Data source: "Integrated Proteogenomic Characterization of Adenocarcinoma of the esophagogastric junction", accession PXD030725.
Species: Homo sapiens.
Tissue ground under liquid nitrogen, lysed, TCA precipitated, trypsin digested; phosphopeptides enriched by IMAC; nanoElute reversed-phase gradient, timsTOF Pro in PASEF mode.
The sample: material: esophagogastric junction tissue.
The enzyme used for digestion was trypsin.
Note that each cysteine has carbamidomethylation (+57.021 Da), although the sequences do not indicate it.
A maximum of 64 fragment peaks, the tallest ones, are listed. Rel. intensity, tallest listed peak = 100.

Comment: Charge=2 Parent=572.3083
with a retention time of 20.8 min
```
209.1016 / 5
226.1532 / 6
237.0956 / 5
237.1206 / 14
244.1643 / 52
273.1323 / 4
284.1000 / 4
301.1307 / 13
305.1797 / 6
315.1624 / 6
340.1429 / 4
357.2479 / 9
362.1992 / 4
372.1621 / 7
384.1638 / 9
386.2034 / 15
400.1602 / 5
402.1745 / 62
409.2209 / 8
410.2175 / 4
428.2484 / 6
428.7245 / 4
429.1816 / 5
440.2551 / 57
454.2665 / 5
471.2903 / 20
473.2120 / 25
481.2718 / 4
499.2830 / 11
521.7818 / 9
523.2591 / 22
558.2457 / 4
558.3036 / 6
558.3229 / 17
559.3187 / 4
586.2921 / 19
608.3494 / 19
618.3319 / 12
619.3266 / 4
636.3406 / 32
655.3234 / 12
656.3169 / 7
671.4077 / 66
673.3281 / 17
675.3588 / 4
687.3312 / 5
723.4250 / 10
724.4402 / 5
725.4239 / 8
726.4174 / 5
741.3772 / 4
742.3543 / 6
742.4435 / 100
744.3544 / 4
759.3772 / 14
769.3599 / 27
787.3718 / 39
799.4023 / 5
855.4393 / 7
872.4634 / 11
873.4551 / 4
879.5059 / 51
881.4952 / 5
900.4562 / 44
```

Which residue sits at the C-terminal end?
Lysine [K].

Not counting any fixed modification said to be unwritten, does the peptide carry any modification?
No modifications to list.

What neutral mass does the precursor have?
Evaluating 2 × (m/z − 1.00728) gives 1142.602 Da.

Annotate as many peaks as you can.
y2 244.16, y3 357.25, y4 471.29, y5 558.32, y6 671.41, y7 742.44, y8 879.51, y8++ 440.26, y9++ 521.78, b3 402.17, b4 473.21, b5 586.29, b6 673.33, b7 787.37, b8 900.46, y2-H2O 226.15, y4-NH3 454.27, y7-H2O 724.44, y7-NH3 725.42, b3-H2O 384.16, b6-H2O 655.32, b7-H2O 769.36, a2 237.12, a5 558.30, a7 759.38, a8 872.46, HA internal 209.10, YH-CO internal 273.13, YH internal 301.13, LSN internal 315.16, YHA internal 372.16, ALSN internal 386.20, HALS internal 409.22, LSNL internal 428.25

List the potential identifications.
TYHALSNLPK
How sure: 99%
Could also be: none found